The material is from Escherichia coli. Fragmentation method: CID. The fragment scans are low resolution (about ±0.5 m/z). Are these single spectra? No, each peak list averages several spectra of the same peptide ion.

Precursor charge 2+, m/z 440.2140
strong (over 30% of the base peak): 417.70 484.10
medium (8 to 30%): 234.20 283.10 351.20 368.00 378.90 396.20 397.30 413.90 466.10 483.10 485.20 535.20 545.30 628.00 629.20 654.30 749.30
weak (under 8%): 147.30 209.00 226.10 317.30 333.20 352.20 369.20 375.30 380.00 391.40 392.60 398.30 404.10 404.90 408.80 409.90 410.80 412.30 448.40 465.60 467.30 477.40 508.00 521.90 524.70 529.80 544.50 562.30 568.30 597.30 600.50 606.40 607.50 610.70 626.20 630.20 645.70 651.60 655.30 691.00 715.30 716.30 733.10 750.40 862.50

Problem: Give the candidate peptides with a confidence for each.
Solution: Q[Gln->pyro-Glu]NGISYSK - 99%

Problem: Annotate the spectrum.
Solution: b2-NH3 209.00; b2 226.10; y2 234.20; b3 283.10; b4 396.20; b5-NH3 466.10; b5 483.10; y4 484.10; y4 M+1 485.20; y5 597.30; b6-NH3 629.20; b6-NH3 M+1 630.20; y6 654.30; y6 M+1 655.30; b7-H2O 715.30; b7-NH3 716.30

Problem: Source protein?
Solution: Large ribosomal subunit protein bL20 (rplT, P0A7L3), residues 71 to 78.